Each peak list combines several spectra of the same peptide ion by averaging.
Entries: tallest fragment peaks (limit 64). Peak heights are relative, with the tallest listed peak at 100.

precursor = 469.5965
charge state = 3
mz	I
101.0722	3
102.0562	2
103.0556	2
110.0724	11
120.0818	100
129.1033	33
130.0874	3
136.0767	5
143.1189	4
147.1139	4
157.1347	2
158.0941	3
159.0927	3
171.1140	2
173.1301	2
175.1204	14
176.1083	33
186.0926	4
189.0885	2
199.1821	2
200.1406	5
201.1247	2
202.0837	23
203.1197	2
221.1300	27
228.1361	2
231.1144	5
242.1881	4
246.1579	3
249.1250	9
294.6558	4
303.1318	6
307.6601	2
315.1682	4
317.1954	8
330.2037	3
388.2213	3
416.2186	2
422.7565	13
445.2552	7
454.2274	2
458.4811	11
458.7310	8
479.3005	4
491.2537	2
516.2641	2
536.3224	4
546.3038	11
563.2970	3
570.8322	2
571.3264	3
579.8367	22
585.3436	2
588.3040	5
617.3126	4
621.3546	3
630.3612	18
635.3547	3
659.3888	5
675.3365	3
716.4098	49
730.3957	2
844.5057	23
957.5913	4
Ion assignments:
  175.1204 y1 +R
  246.1579 y2 +A
  317.1954 y3 +A
  445.2552 y4 +Q
  546.3038 y5 +T
  659.3888 y6 +L
  716.4098 y7 +G
  844.5057 y8 +K
  422.7565 y8++
  957.5913 y9 +I
  479.3005 y9++
  536.3224 y10++ +N
  579.8367 y11++ +S
  630.3612 y12++ +T
  249.1250 b2 +FT
  158.0941 y1-NH3
  570.8322 y11-H2O++
  571.3264 y11-NH3++
  621.3546 y12-H2O++
  231.1144 b2-H2O
  730.3957 b7-H2O
  221.1300 a2
  143.1189 int GL-CO
  171.1140 int GL
  189.0885 int TS
  200.1406 int NI-CO
  202.0837 int SN
  228.1361 int NI
  242.1881 int IK
  303.1318 int TSN
  315.1682 int SNI
  416.2186 int TSNI
  101.0722 immonium Q
  120.0818 immonium F
Assignment: FTSNIKGLTQAAR
Reliability: 0.99
PTMs: none
Cleavages seen: 12 of 12
Source protein: Flagellin (fliC, P04949)
Taxon: Escherichia coli
Residues whose order the peaks leave open: none

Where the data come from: The sample was obtained from Escherichia coli. Precursor fragmentation: HCD.